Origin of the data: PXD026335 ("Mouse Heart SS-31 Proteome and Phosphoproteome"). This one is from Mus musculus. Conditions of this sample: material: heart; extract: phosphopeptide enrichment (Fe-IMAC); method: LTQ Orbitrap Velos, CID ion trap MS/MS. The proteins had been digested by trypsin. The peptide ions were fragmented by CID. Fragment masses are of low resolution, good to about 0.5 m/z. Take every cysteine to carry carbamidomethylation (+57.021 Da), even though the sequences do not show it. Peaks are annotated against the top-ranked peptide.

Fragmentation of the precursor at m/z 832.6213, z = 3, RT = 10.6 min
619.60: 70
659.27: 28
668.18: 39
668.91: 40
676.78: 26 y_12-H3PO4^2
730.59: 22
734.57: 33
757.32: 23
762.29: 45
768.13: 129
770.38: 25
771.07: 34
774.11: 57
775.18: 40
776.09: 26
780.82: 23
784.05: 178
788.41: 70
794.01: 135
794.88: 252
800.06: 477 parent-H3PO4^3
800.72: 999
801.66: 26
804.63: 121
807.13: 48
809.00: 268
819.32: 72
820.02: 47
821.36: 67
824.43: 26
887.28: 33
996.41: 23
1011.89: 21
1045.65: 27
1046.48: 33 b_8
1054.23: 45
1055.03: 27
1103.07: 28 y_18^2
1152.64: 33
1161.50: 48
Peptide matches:
- YQDHEEEDDGDS[Phospho]DEDSHTHR	tentative
- YQDHEEEDDGDSDEDS[Phospho]HTHR	doubtful
- YQDHEEEDDGDSDEDSHT[Phospho]HR	doubtful
The fragments leave the site open.
Protein: Histidine rich calcium binding protein (Hrc, G5E8J6); Location: 238-257; Species: Mus musculus; Precursor neutral mass: 2494.842 Da